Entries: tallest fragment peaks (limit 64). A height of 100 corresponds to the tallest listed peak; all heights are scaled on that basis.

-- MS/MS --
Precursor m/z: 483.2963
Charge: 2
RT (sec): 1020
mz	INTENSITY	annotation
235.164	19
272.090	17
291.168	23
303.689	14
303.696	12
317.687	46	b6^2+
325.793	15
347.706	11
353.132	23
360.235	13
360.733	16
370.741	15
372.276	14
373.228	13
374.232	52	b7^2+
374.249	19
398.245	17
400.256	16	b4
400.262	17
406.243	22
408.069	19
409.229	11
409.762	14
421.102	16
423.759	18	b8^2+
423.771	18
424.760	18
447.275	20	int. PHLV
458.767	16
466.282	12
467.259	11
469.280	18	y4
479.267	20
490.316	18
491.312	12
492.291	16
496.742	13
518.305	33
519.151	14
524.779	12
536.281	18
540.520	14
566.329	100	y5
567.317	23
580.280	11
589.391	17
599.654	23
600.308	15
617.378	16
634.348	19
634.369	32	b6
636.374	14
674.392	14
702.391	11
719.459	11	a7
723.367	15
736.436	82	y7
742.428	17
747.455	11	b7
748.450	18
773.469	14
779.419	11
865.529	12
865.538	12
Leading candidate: TKGIPHLVT (very high)
Calculated mass: 964.5706 Da
Mass error: +7.7 ppm
Explained intensity: 32%
Bond coverage: 6 of 8
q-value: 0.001
Stretches of unproven order: T1-K2, G3-I4

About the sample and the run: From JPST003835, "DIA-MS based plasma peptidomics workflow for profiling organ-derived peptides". Sample from Mus musculus. Recorded for this sample: material: liver; extract: endogenous peptide extract. The workflow contained no protease digestion step. These spectra were measured on timsTOF HT.